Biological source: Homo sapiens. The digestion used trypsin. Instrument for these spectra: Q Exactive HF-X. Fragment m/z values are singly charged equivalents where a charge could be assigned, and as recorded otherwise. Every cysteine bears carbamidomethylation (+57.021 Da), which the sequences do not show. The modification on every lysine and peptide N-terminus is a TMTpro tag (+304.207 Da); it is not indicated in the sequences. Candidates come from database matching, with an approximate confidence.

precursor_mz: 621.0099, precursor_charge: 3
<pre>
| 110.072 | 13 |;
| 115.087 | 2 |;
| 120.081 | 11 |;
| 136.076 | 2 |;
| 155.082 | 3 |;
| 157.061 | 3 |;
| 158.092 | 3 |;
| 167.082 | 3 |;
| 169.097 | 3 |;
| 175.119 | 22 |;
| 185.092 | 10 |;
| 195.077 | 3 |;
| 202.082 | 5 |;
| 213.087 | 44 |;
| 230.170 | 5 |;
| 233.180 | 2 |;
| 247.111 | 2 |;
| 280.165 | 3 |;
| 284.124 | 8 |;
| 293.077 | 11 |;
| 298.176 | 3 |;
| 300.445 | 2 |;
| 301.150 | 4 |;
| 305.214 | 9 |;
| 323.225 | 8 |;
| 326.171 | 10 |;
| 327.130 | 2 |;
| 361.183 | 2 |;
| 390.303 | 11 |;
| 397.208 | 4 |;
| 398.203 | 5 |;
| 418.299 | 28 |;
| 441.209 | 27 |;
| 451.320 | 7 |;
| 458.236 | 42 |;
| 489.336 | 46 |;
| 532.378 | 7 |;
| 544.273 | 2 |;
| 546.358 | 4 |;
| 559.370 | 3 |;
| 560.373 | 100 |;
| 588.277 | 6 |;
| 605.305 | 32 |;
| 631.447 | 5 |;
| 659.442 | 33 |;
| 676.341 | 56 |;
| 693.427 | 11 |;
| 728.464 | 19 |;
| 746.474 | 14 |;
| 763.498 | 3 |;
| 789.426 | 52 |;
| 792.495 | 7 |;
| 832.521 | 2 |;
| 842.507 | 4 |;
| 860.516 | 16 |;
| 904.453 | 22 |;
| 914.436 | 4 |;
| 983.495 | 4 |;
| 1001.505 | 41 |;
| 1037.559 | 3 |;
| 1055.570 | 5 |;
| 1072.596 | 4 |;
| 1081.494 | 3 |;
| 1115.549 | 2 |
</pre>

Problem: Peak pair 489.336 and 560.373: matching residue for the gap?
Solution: Gap 71.037: alanine (A), residue mass 71.037.

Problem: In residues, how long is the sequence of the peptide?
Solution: It contains 15 residues.

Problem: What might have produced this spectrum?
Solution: IAAVSNPDIAFPGER [0.99]

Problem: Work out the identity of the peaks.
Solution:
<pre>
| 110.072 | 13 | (?);
| 115.087 | 2 | (?);
| 120.081 | 11 | (immonium F);
| 136.076 | 2 | (?);
| 155.082 | 3 | (int PG);
| 157.061 | 3 | (?);
| 158.092 | 3 | (y1-NH3);
| 167.082 | 3 | (?);
| 169.097 | 3 | (?);
| 175.119 | 22 | (y1);
| 185.092 | 10 | (int PD-CO);
| 195.077 | 3 | (?);
| 202.082 | 5 | (int SN);
| 213.087 | 44 | (int PD);
| 230.170 | 5 | (?);
| 233.180 | 2 | (?);
| 247.111 | 2 | (?);
| 280.165 | 3 | (?);
| 284.124 | 8 | (int PGE);
| 293.077 | 11 | (?);
| 298.176 | 3 | (?);
| 300.445 | 2 | (?);
| 301.150 | 4 | (int VSN);
| 305.214 | 9 | (whole tag);
| 323.225 | 8 | (?);
| 326.171 | 10 | (int PDI);
| 327.130 | 2 | (int NPD);
| 361.183 | 2 | (y3);
| 390.303 | 11 | (a1);
| 397.208 | 4 | (int PDIA);
| 398.203 | 5 | (int VSNP);
| 418.299 | 28 | (b1);
| 441.209 | 27 | (y4-NH3);
| 451.320 | 7 | (?);
| 458.236 | 42 | (y4);
| 489.336 | 46 | (b2);
| 532.378 | 7 | (a3);
| 544.273 | 2 | (int PDIAF);
| 546.358 | 4 | (?);
| 559.370 | 3 | (?);
| 560.373 | 100 | (b3);
| 588.277 | 6 | (y5-NH3);
| 605.305 | 32 | (y5);
| 631.447 | 5 | (a4);
| 659.442 | 33 | (b4);
| 676.341 | 56 | (y6);
| 693.427 | 11 | (?);
| 728.464 | 19 | (b5-H2O);
| 746.474 | 14 | (b5);
| 763.498 | 3 | (?);
| 789.426 | 52 | (y7);
| 792.495 | 7 | (?);
| 832.521 | 2 | (a6);
| 842.507 | 4 | (b6-H2O);
| 860.516 | 16 | (b6);
| 904.453 | 22 | (y8);
| 914.436 | 4 | (?);
| 983.495 | 4 | (y9-H2O);
| 1001.505 | 41 | (y9);
| 1037.559 | 3 | (?);
| 1055.570 | 5 | (b8-NH3);
| 1072.596 | 4 | (b8);
| 1081.494 | 3 | (?);
| 1115.549 | 2 | (y10)
</pre>

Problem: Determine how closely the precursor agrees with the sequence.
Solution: The calculated value is m/z 621.0095, and the resulting error is +0.7 ppm.

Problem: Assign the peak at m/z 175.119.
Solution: m/z 175.119 is identified as y1, representing the last residue (R), charge 1+.